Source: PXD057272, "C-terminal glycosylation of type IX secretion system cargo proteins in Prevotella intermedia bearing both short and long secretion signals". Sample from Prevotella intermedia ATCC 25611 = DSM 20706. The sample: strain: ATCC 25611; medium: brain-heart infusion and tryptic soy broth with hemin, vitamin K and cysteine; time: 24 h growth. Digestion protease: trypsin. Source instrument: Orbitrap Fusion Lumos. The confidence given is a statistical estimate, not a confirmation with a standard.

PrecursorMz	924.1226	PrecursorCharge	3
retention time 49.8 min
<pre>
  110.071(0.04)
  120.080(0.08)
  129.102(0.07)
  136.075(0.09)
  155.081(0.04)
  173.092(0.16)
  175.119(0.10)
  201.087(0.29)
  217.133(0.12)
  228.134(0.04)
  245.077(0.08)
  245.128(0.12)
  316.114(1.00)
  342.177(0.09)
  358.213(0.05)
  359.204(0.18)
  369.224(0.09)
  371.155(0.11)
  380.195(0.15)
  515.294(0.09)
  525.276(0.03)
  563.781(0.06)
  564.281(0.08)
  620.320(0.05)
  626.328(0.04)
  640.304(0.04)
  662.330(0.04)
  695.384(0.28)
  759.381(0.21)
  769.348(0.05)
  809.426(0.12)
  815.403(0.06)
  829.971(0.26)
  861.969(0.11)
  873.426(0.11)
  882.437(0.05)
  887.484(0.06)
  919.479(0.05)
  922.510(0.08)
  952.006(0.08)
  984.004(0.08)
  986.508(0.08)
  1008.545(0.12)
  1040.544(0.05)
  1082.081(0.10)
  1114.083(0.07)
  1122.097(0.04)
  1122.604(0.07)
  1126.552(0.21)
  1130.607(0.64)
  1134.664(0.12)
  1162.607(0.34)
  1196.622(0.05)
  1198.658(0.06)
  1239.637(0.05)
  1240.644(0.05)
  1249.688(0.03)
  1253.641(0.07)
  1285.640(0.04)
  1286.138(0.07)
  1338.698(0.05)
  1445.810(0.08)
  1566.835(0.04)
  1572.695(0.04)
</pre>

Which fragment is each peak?
175.119 [y1+ +R] | 359.204 [y3+ +PS] | 515.294 [y5+ +GV] | 662.330 [y6+ +M[+15.9949]] | 759.381 [y7+ +P] | 380.195 [y7++] | 873.426 [y8+ +N] | 986.508 [y9+ +L] | 1198.658 [y11+ +LV] | 861.969 [y16++] | 919.479 [y17++ +D] | 984.004 [y18++ +E] | 1040.544 [y19++ +L] | 1114.083 [y20++ +F] | 1162.607 [y21++ +P] | 1285.640 [y23++ +DM] | 201.087 [b2+ +AE] | 316.114 [b3+ +D] | 1572.695 [b14+] | 342.177 [y3-NH3+] | 695.384 [y7-CH4SO+] | 809.426 [y8-CH4SO+] | 922.510 [y9-CH4SO+] | 1134.664 [y11-CH4SO+] | 1249.688 [y12-CH4SO+] | 1445.810 [y14-CH4SO+] | 829.971 [y16-CH4SO++] | 887.484 [y17-CH4SO++] | 952.006 [y18-CH4SO++] | 1008.545 [y19-CH4SO++] | 1082.081 [y20-CH4SO++] | 1130.607 [y21-CH4SO++] | 1253.641 [y23-CH4SO++] | 173.092 [a2+] | 217.133 [internal-PF-CO] | 228.134 [internal-LN] | 245.077 [internal-ED] | 245.128 [internal-PF] | 358.213 [internal-PFL] | 120.080 [imm(F)] | 1286.138 [y23++ isotope]

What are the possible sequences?
1. AEDMPFLEDGRPVDLVLNPM[+15.9949]GVPSR: 99%

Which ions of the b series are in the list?
b2, b3 and b14.

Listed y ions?
y1, y3, y5, y6, y7, y8, y9, y11, y16, y17, y18, y19, y20, y21 and y23.

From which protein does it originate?
DNA-directed RNA polymerase subunit beta (rpoB, A0A2D3LHQ5), residues 1065 to 1089.